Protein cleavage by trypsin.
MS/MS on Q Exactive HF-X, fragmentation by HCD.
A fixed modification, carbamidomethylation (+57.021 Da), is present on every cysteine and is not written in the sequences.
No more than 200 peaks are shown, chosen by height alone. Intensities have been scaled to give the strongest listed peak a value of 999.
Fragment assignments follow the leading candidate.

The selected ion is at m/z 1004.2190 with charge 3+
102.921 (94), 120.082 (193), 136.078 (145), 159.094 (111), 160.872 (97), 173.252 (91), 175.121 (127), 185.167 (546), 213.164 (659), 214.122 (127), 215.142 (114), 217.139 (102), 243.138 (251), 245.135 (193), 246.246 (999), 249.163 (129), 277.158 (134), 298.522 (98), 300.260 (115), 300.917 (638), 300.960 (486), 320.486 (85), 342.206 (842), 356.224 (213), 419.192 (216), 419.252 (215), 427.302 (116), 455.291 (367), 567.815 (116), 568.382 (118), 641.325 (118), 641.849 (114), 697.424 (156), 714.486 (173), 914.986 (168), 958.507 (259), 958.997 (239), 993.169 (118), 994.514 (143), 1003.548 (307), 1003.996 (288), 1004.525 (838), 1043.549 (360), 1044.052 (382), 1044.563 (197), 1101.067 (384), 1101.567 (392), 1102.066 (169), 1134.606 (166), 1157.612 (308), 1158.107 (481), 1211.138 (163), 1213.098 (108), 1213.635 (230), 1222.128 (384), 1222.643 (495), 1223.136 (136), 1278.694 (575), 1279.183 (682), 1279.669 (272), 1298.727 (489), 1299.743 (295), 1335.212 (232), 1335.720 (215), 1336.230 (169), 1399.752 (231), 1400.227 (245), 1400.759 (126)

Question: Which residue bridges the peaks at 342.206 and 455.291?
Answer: The residue matching the gap of 113.085 is leucine or isoleucine (L/I), residue mass 113.084.

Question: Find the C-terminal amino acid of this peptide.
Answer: Arginine [R].

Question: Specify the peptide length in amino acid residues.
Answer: The peptide is 27 residues long.

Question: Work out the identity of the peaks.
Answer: 136.078 -> imm(Y); 175.121 -> y1+; 185.167 -> a2+; 213.164 -> b2+; 215.142 -> LT internal; 243.138 -> LE internal; 342.206 -> b3+; 356.224 -> LEI internal; 455.291 -> b4+; 568.382 -> b5+; 697.424 -> b6+; 714.486 -> y6+; 914.986 -> y16++; 958.507 -> y17++; 1043.549 -> y19++; 1044.052 -> y19++ iso1; 1044.563 -> y19++ iso2; 1101.067 -> y20++; 1101.567 -> y20++ iso1; 1102.066 -> y20++ iso2; 1157.612 -> y21++; 1158.107 -> y21++ iso1; 1213.098 -> y22-H2O++; 1213.635 -> y22-NH3++; 1222.128 -> y22++; 1278.694 -> y23++; 1298.727 -> y12+; 1335.212 -> y24++; 1335.720 -> y24++ iso1; 1336.230 -> y24++ iso2; 1399.752 -> y13+; 1400.759 -> y13+ iso1

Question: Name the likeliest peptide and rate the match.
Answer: VLEILELDGLSYEHTPSGIDDLTVILR - very high, 99%

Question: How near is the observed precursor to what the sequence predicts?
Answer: The calculated m/z equals 1004.2043; accordingly, the error equals +14.7 ppm.

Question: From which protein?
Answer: Aspartokinase (RAK27_01810, A0AAW9JV98, Carnobacterium maltaromaticum), residues 327 to 353.

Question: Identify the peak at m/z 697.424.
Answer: That peak, m/z 697.424, is b6+: the first 6 residues (VLEILE), charge 1+.